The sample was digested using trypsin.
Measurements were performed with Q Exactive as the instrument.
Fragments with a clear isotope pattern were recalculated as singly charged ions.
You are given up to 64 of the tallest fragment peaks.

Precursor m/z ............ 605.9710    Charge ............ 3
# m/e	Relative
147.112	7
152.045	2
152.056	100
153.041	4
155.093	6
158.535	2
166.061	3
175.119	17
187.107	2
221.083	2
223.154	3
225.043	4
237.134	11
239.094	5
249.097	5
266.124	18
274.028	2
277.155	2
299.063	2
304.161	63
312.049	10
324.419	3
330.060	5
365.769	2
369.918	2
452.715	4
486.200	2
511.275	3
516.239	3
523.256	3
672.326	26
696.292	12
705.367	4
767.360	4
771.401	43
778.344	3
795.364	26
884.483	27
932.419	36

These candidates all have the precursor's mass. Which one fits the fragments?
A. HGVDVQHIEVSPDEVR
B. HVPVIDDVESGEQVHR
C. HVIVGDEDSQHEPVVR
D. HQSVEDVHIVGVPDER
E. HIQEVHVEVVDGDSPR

D

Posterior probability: 99%
Labelled peaks:
y1 175.119
y2 304.161
y4 516.239
y6 672.326
y7 771.401
y8 884.483
y9(2+) 511.275
b2 266.124
b6 696.292
b7 795.364
b8 932.419
b9(2+) 523.256
b2-NH3 249.097
internal SV 187.107
internal VH 237.134